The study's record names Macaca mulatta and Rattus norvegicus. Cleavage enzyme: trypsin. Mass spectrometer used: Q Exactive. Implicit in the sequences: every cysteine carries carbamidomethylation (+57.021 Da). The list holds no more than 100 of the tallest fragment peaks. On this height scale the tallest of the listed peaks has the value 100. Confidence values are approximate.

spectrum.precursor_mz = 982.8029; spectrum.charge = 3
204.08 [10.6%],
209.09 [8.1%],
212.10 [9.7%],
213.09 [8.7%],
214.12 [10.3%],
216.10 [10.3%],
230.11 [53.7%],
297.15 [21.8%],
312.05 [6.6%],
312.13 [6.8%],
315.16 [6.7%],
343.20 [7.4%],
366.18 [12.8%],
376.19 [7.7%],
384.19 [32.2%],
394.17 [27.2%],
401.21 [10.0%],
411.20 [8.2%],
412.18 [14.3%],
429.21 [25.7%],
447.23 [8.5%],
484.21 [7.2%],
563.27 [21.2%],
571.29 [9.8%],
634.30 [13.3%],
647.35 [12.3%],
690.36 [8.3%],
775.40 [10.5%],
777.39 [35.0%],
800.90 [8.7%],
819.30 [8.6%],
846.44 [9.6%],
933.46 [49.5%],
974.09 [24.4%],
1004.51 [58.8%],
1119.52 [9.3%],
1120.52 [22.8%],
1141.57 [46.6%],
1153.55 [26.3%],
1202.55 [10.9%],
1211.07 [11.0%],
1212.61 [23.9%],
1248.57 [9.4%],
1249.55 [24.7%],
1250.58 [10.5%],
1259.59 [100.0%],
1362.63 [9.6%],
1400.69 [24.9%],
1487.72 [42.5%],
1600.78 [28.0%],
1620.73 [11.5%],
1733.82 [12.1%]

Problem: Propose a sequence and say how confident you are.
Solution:
#1 VGGTNPN[Deamidated]GGSFEEVLSSTAHASAQSLAGGSR [0.95]

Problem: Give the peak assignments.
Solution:
* 1259.59 = y26++
* 1004.51 = y11
* 230.11 = int(ASA)
* 933.46 = y10
* 1141.57 = y12
* 1487.72 = y16
* 1600.78 = y17
* 1153.55 = y24++
* 429.21 = b5
* 1400.69 = y15
* 1212.61 = y13
* 297.15 = b4-H2O
* 412.18 = b5-NH3
* 647.35 = y7
* 1211.07 = y25++
* 1202.55 = y25-NH3++
* 775.40 = y8
* 1250.58 = b26++
* 214.12 = b3
* 216.10 = int(TN)
* 401.21 = a5
* 571.29 = y12++
* 212.10 = int(NP)
* 846.44 = y9
* 213.09 = int(PN[Deamidated])
* 800.90 = y17++
* 447.23 = y5
* 411.20 = b5-H2O
* 376.19 = y4
* 315.16 = b4